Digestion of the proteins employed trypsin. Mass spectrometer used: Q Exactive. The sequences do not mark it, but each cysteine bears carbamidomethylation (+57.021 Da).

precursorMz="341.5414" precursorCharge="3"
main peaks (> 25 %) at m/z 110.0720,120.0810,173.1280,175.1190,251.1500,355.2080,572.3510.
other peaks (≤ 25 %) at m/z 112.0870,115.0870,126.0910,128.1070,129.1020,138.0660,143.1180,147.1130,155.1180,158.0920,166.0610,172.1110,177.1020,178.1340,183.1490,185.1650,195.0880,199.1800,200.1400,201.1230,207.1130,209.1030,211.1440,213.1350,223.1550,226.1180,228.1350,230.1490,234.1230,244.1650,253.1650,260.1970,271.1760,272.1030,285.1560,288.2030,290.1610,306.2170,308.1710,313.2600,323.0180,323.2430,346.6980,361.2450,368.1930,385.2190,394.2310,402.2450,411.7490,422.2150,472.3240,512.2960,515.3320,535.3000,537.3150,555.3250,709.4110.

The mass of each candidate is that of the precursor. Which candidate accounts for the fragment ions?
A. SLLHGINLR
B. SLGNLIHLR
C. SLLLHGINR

Best fit: A

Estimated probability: 0.99
Interpreted peaks:
ion	m/z
imm(H)	110.0720
imm(R-NH3)	112.0870
y1-NH3	158.0920
a2	173.1280
y1	175.1190
internal HG	195.0880
internal IN-CO	200.1400
b2	201.1230
internal LH-CO	223.1550
internal IN	228.1350
internal LH	251.1500
y2-NH3	271.1760
internal GIN	285.1560
y2	288.2030
internal LHG	308.1710
y6-NH3^2	346.6980
y6^2	355.2080
y3-NH3	385.2190
y3	402.2450
y7^2	411.7490
internal HGIN	422.2150
y4	515.3320
y5-NH3	555.3250
y5	572.3510
y6	709.4110